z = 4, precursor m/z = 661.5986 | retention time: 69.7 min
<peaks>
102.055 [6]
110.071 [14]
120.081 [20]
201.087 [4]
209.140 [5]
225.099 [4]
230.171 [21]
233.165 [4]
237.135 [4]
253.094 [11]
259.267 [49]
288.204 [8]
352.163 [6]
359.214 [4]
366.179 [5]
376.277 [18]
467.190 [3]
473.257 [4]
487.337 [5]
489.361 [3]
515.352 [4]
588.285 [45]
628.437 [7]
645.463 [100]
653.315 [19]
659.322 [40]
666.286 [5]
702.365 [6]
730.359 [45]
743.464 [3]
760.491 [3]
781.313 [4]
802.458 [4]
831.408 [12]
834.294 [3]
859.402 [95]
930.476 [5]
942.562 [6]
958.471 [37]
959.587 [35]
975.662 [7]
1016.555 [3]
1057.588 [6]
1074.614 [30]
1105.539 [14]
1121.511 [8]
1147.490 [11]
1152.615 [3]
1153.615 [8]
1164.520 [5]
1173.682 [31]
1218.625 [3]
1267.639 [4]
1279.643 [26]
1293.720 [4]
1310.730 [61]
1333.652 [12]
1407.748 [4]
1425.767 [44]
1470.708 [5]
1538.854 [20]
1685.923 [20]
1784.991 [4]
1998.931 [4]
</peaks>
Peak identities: 102.055 [E immonium] | 110.071 [H immonium] | 120.081 [F immonium] | 201.087 [int AE] | 209.140 [int HV-CO] | 225.099 [int DH-CO] | 230.171 [tag ion] | 237.135 [int HV] | 253.094 [int DH] | 352.163 [int DHV] | 359.214 [b1] | 366.179 [int IDH] | 376.277 [y1] | 467.190 [int DHVD] | 473.257 [b2] | 515.352 [y2-NH3] | 588.285 [b3] | 628.437 [y3-NH3] | 645.463 [y3] | 659.322 [b4] | 702.365 [a5] | 730.359 [b5] | 743.464 [y4-NH3] | 760.491 [y4] | 831.408 [a6] | 859.402 [b6] | 930.476 [a7] | 942.562 [y6-NH3] | 958.471 [b7] | 959.587 [y6] | 1057.588 [y7-NH3] | 1074.614 [y7] | 1105.539 [b8] | 1173.682 [y8] | 1218.625 [b9] | 1293.720 [y9-NH3] | 1333.652 [b10] | 1407.748 [y10-H2O] | 1425.767 [y10] | 1470.708 [b11] | 1538.854 [y11] | 1685.923 [y12] | 1784.991 [y13] | 1998.931 [b16]
Suggested sequence: [TMT6plex]-ENDAAEVFIDHVDQADIRK[TMT6plex]
Confidence: high
Molecular formula: C109[13C]8H185N29[15N]2O38
Calculated mass: 2642.3706 Da
Precursor error: -2.0 ppm
Intensity explained: 76%
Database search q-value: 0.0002
Source protein: Uncharacterized protein YhcB (yhcB, P54586)
Protein positions: 27-45
Protein's organism: Bacillus subtilis
Precursor neutral mass: 2642.365 Da

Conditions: The sample was obtained from Bacillus subtilis PY79. Sample details: strain: PY79; material: mature spores; extract: high pH reversed-phase peptide fraction; fraction: 1. The digestion used trypsin. The instrument used was Orbitrap Fusion.